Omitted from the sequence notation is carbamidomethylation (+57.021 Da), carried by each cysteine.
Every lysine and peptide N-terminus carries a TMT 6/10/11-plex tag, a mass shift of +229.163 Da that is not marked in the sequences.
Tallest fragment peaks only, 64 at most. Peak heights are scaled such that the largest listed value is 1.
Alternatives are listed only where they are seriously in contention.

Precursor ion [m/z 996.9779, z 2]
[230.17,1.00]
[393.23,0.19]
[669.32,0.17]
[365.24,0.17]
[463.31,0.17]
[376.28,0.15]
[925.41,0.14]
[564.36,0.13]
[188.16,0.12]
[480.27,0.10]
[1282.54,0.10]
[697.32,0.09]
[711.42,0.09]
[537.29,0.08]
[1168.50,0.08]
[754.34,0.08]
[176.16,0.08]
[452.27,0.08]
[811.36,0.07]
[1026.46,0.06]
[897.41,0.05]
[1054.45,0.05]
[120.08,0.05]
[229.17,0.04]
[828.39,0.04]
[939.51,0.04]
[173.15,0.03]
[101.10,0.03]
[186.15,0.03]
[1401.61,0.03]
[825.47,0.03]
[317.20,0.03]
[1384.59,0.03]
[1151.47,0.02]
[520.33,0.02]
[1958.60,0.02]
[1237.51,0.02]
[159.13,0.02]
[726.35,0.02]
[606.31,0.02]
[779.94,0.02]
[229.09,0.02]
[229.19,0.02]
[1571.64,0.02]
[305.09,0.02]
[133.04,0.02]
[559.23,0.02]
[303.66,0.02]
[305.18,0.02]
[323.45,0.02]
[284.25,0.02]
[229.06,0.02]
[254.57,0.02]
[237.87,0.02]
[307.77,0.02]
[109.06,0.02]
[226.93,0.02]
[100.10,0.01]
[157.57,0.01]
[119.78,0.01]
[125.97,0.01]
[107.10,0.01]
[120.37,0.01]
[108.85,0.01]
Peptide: YSGCGGNENNFTSK
Confidence: near certain
PTMs: only the fixed ones
Calculated mass: 1991.9413 Da
Error: -0.0 ppm
Explained intensity: 78%
Bond coverage: 13 of 13
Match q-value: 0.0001
Source protein: Tissue factor pathway inhibitor (TFPI, P10646)
Taxon: Homo sapiens
Observed mass: 1991.941 Da
Order taken from the database: none
Matched peaks:
[230.17,1.00] intact tag
[393.23,0.19] b1
[669.32,0.17] a4
[365.24,0.17] a1
[463.31,0.17] y2
[376.28,0.15] y1
[925.41,0.14] b7
[564.36,0.13] y3
[188.16,0.12] unknown
[480.27,0.10] b2
[1282.54,0.10] b10
[697.32,0.09] b4
[711.42,0.09] y4
[537.29,0.08] b3
[1168.50,0.08] b9
[754.34,0.08] b5
[176.16,0.08] unknown
[452.27,0.08] a2
[811.36,0.07] b6
[1026.46,0.06] a8
[897.41,0.05] a7
[1054.45,0.05] b8
[120.08,0.05] immonium F
[229.17,0.04] unknown
[828.39,0.04] unknown
[939.51,0.04] y6
[173.15,0.03] unknown
[101.10,0.03] unknown
[186.15,0.03] unknown
[1401.61,0.03] unknown
[825.47,0.03] y5
[317.20,0.03] unknown
[1384.59,0.03] unknown
[1151.47,0.02] b9-NH3
[520.33,0.02] unknown
[1958.60,0.02] unknown
[1237.51,0.02] unknown
[159.13,0.02] unknown
[726.35,0.02] a5
[606.31,0.02] unknown
[779.94,0.02] unknown
[229.09,0.02] int(NN)
[229.19,0.02] unknown
[1571.64,0.02] unknown
[305.09,0.02] int(SGC)
[133.04,0.02] immonium C(cam)
[559.23,0.02] unknown
[303.66,0.02] unknown
[305.18,0.02] unknown
[323.45,0.02] unknown
[284.25,0.02] unknown
[229.06,0.02] unknown
[254.57,0.02] unknown
[237.87,0.02] unknown
[307.77,0.02] unknown
[109.06,0.02] unknown
[226.93,0.02] unknown
[100.10,0.01] unknown
[157.57,0.01] unknown
[119.78,0.01] unknown
[125.97,0.01] unknown
[107.10,0.01] unknown
[120.37,0.01] unknown
[108.85,0.01] unknown

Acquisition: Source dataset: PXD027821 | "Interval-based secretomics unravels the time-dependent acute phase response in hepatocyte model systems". The biological source of the sample is Homo sapiens. The study measures time-resolved protein secretion of the hepatocyte cell lines HepG2 and HepaRG after acute-phase stimulation with IL1b or IL6, using short serum-free collection windows over several days. It also tests ADAM and matrix metalloprotease inhibitors, such as TAPI-0, for their effect on cell surface shedding. Samples were multiplexed with TMT labels. The sample: material: secretome (cell culture supernatant). For digestion, trypsin was used. These spectra were measured on Q Exactive.